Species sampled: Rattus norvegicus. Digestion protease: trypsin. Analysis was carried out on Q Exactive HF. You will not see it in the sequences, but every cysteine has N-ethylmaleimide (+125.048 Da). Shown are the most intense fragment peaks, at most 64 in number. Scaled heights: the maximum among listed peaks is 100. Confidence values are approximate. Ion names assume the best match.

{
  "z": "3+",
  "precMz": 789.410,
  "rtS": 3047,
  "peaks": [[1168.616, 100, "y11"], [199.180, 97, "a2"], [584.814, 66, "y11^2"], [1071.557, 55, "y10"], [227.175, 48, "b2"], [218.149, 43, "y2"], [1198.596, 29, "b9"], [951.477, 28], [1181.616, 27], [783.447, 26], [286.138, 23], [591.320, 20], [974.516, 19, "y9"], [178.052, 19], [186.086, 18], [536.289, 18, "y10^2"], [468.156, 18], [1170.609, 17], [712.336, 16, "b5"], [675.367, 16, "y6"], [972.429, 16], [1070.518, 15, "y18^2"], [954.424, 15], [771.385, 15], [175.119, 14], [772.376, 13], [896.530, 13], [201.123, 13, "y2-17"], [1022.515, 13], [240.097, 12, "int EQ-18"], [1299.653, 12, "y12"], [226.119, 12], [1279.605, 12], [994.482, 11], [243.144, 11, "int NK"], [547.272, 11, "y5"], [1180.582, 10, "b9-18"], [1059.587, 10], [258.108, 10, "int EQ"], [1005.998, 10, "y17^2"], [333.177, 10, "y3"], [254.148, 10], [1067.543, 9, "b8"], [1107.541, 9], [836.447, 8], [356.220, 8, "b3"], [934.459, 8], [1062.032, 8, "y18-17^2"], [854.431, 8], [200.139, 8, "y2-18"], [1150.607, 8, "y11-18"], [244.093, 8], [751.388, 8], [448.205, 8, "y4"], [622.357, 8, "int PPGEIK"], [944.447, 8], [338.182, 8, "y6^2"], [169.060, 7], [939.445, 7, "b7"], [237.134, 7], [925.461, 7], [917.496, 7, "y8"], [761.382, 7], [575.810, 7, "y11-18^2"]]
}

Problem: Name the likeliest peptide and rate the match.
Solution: IIEQCLNKMPPGEIKVDDAK - confident, 99%